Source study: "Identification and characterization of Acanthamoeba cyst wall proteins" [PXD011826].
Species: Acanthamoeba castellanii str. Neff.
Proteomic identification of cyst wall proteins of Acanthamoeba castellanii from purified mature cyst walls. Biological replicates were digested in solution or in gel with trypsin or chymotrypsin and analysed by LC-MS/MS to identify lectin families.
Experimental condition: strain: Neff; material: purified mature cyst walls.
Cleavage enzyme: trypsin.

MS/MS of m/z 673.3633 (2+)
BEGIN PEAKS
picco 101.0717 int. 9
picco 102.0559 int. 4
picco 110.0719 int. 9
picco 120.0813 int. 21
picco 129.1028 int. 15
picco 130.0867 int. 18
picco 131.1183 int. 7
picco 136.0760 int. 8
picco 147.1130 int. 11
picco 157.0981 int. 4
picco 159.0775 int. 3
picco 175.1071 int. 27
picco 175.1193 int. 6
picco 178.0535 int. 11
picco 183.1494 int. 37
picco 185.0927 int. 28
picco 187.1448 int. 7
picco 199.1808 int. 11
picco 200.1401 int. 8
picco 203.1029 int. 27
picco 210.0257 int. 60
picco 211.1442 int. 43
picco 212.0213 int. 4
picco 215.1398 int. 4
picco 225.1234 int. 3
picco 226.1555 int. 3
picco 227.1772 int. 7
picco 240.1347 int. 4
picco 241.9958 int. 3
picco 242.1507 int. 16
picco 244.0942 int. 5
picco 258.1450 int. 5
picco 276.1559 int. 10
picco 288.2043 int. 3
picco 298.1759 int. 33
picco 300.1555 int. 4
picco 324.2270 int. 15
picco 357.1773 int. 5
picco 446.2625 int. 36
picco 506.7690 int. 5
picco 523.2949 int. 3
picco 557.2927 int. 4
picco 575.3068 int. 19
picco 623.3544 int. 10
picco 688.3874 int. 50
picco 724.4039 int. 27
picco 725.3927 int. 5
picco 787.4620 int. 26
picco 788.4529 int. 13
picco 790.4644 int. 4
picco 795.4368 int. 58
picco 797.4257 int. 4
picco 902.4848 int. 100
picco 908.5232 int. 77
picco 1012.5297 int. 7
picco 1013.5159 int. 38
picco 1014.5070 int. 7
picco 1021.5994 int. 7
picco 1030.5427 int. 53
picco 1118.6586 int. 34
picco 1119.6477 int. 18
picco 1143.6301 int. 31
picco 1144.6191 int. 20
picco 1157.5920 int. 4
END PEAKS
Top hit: TTLQDVLEGLEK
Confidence: 0.99
Close rivals: none found
Modifications: none | Chemical formula: C58H100N14O22 | Theoretical neutral mass: 1344.7137 Da | Error: -1.2 ppm | Bonds covered: 9 of 11 | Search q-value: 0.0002 | Species: Acanthamoeba castellanii | Residues whose order the peaks leave open: G9-L10
Peak assignments: [(147.1130, "y1"), (276.1559, "y2"), (446.2625, "y4"), (575.3068, "y5"), (688.3874, "y6"), (787.4620, "y7"), (902.4848, "y8"), (1030.5427, "y9"), (1143.6301, "y10"), (203.1029, "b2"), (129.1028, "y1-H2O"), (130.0867, "y1-NH3"), (258.1450, "y2-H2O"), (557.2927, "y5-H2O"), (1012.5297, "y9-H2O"), (1013.5159, "y9-NH3"), (506.7690, "y9-H2O++"), (185.0927, "b2-H2O"), (298.1759, "b3-H2O"), (175.1071, "a2"), (187.1448, "internal TL-CO"), (215.1398, "internal TL"), (242.1507, "internal LQ"), (244.0942, "internal QD"), (300.1555, "internal LEG"), (357.1773, "internal LQD"), (101.0717, "imm Q"), (102.0559, "imm E")]